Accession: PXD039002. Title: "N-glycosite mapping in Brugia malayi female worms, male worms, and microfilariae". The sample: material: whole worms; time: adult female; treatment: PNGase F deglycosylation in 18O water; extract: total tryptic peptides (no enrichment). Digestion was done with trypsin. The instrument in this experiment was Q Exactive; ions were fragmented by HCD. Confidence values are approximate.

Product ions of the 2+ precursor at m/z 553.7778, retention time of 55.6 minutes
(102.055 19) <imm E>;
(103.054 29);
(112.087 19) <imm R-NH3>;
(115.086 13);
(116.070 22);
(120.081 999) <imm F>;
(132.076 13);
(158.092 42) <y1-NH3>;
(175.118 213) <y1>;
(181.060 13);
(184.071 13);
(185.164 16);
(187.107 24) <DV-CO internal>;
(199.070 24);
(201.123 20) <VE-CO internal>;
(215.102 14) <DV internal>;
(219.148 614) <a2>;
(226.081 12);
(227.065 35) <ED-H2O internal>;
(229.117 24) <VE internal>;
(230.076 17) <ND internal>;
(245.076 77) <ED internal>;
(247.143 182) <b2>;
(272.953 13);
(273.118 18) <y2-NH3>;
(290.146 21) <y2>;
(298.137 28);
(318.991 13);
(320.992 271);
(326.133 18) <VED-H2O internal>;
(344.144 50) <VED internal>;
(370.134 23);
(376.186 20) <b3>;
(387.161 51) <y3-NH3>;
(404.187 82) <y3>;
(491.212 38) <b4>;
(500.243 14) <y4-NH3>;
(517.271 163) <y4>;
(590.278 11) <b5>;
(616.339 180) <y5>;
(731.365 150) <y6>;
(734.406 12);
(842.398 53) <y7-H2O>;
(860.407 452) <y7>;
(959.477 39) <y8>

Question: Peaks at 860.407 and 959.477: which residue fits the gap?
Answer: The difference is 99.070, which corresponds to valine (V), residue mass 99.068.

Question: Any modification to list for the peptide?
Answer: No, nothing to report.

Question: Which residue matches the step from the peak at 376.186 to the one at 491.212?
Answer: Observed difference: 115.026. Matching residue: aspartate (D). Residue mass: 115.027.

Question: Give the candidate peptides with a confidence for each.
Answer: FVEDVINDR
Confidence: very strong, 99%
Lower-ranked matches: none

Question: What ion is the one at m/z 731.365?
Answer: The ion y6 gives the peak at m/z 731.365; it corresponds to the last 6 residues (DVINDR), charge 1+.

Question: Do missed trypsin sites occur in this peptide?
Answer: Count: 0.

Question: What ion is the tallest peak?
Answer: The signal at m/z 120.081 is annotated imm F: the immonium ion of phenylalanine.